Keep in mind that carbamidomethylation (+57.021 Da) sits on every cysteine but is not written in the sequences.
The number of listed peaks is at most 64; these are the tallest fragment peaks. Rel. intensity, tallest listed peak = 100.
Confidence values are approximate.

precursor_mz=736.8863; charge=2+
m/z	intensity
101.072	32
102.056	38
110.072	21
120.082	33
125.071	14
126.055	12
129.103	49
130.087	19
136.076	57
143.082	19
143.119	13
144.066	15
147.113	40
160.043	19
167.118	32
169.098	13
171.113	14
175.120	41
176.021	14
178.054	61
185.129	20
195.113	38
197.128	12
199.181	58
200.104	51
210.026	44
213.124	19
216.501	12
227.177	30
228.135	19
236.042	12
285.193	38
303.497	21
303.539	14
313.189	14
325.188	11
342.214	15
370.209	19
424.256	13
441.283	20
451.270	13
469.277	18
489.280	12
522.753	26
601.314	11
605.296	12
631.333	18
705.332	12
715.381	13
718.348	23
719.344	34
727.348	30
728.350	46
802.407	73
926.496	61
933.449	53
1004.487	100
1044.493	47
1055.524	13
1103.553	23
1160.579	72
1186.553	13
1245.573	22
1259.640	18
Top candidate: AAGLGVAMGNAQDAVK
Probability: 99%
Modified residues: none | Elemental formula: C61H105N19O21S | Calculated monoisotopic mass: 1471.7453 Da | Mass error: +8.6 ppm | Backbone bonds with an ion: 8 of 15 | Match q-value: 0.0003 | Measured neutral mass: 1471.758 Da | Stretches of unproven order: G9-V15
Peaks accounted for:
147.113,y1
802.407,y8
933.449,y9
1004.487,y10
1103.553,y11
1160.579,y12
143.082,b2
200.104,b3
313.189,b4
370.209,b5
469.277,b6
129.103,y1-H2O
130.087,y1-NH3
125.071,b2-H2O
451.270,b6-H2O
285.193,a4
342.214,a5
441.283,a6
228.135,int. GLG
101.072,imm Q

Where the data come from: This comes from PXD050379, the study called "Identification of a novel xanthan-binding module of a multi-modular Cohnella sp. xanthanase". The sample was prepared from Cohnella sp. The sample: strain: 56 VKM B-36720; genome: JAZDQE000000000; material: culture supernatant (secretome); extract: in-gel tryptic digest. The protein sample was treated with trypsin for digestion. MS instrument: Q Exactive HF | fragmentation: HCD.